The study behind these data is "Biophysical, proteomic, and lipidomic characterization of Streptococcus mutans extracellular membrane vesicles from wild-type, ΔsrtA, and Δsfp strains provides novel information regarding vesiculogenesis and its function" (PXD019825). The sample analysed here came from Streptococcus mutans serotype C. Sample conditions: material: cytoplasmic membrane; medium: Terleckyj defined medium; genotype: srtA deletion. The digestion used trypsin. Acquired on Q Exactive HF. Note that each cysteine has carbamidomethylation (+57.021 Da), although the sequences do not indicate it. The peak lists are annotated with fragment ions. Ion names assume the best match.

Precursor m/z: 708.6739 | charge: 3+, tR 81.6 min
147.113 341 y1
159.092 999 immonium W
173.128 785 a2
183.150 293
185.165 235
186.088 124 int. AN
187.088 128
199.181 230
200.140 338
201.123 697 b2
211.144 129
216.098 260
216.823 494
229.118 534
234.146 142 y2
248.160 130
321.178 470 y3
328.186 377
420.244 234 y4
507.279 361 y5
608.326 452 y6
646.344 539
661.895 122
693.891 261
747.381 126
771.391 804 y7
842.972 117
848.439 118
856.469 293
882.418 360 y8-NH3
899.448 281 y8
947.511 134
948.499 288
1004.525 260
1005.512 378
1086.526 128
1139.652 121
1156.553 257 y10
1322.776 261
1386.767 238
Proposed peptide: SLNYYANAAAWQYTSVSSK
Reliability: confident
Modifications: none
Elemental formula: C96H138N24O31
Monoisotopic mass: 2122.9960 Da
Mass error: +1.8 ppm
Backbone bonds with an ion: 10 of 18
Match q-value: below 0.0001
Neutral mass: 2123.000 Da